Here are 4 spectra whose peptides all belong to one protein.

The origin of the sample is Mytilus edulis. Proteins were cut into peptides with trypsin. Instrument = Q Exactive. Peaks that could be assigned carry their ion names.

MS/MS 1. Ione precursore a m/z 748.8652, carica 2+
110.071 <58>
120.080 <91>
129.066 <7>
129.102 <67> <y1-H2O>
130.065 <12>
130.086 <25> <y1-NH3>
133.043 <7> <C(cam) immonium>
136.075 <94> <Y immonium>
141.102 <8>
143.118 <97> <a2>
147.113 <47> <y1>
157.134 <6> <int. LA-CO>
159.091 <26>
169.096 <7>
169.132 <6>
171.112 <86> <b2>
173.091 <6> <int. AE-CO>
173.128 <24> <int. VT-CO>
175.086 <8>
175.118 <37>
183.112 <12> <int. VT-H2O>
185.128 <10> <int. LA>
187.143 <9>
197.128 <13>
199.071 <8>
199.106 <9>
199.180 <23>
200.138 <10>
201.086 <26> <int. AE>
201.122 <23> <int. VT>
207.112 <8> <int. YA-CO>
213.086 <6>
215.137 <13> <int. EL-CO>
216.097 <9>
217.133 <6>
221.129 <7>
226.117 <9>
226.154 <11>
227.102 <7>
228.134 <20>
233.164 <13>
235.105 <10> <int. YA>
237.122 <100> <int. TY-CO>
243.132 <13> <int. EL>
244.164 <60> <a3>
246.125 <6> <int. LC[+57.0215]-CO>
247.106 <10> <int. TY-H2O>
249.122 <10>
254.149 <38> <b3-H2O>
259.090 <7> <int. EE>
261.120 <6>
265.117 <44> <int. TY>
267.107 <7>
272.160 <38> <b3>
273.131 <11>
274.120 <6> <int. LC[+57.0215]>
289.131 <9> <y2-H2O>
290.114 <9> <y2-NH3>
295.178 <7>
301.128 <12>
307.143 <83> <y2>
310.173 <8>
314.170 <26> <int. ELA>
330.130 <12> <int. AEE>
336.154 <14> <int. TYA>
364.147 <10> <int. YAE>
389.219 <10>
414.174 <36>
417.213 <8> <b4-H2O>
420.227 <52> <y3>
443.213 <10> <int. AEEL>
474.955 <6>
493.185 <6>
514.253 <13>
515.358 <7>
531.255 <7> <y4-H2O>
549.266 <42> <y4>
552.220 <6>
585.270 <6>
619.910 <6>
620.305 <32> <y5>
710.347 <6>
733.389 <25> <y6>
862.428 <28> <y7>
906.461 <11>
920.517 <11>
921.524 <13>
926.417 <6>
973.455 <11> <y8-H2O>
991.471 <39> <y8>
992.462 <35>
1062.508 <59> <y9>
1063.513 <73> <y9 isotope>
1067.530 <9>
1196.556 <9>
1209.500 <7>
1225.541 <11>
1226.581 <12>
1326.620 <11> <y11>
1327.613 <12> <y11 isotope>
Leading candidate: AVTYAEELAELC[+57.0215]K (99%)

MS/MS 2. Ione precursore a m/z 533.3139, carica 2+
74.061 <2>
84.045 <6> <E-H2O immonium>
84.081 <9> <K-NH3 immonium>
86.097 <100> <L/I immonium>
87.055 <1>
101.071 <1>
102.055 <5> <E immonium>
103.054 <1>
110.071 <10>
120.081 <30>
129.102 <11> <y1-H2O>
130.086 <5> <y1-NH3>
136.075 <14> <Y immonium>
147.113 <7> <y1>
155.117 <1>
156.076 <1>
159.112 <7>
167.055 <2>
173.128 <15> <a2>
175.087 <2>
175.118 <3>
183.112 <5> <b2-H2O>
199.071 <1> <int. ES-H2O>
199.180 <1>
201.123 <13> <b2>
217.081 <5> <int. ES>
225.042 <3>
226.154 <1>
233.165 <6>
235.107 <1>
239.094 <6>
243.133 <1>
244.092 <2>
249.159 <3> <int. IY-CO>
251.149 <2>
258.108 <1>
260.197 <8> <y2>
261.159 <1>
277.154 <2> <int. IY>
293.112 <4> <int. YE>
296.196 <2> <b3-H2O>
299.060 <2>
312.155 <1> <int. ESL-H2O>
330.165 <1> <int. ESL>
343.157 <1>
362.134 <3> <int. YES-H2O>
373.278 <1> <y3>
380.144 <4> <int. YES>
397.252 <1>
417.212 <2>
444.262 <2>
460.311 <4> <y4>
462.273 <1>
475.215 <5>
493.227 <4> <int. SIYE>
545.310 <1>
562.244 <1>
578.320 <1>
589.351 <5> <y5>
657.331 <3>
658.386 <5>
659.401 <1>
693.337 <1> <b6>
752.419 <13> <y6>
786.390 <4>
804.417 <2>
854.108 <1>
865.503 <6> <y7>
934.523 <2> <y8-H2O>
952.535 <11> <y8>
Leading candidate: ISIYESLLK (99%)

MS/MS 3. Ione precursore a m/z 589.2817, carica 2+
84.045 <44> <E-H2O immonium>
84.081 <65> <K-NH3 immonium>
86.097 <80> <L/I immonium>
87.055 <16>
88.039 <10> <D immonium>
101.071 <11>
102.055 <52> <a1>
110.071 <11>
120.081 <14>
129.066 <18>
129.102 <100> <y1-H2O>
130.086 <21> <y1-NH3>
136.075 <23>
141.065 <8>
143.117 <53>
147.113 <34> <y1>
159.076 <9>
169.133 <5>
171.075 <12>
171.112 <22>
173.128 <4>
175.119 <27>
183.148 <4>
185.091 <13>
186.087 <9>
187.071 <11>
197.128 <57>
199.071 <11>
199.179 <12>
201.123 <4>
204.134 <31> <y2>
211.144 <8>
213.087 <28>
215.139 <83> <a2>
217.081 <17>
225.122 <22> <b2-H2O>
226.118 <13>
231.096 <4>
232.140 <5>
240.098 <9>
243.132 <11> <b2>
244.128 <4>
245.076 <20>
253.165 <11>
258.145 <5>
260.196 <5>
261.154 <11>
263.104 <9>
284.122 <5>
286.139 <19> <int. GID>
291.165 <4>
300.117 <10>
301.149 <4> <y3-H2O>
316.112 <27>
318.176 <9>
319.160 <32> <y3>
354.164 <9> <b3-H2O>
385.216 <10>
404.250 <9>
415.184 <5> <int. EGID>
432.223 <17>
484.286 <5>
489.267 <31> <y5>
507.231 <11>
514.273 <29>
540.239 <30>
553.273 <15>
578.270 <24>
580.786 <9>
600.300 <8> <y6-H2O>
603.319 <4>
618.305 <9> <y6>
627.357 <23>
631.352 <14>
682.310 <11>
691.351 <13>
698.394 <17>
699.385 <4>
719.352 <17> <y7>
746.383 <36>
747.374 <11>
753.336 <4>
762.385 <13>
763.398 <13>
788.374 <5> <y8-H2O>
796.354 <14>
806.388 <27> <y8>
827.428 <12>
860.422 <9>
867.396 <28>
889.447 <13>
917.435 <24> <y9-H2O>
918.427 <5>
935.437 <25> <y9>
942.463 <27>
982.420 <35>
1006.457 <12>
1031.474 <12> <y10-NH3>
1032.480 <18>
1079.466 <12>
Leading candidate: EIESTEGIDGK (99%)

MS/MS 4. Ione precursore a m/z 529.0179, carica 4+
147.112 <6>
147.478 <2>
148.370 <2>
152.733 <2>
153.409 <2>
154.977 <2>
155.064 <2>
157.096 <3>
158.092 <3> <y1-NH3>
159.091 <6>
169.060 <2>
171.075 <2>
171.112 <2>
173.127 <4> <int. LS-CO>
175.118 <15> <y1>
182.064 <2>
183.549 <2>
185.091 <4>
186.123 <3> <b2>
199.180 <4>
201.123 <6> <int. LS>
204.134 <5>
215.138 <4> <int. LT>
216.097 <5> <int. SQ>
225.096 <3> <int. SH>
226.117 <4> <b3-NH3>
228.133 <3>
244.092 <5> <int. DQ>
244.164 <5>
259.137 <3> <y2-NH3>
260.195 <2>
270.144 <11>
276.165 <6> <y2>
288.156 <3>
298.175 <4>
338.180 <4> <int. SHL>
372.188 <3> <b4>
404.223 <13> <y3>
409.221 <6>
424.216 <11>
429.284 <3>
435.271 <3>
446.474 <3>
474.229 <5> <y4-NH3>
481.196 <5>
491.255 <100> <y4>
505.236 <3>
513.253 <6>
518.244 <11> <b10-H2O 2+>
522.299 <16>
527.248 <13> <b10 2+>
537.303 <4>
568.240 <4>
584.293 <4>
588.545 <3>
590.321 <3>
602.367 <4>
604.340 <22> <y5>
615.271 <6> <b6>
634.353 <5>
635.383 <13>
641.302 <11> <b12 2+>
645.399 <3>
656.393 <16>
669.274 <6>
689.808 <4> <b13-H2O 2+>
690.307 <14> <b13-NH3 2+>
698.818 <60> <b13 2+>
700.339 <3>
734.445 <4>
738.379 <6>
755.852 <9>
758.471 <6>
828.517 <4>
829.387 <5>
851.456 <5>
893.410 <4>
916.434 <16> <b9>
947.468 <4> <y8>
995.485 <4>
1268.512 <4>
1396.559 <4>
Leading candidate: KGGEDQLTSHLDDLLSQTR (99%)

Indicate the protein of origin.
Signal recognition particle subunit SRP68 (MEDL_1877, A0A8S3PSR4).

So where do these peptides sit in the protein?
AVTYAEELAELCK (139-151), KGGEDQLTSHLDDLLSQTR (243-261), EIESTEGIDGK (298-308), ISIYESLLK (309-317).

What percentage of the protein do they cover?
52 of the 602 residues, or 9%.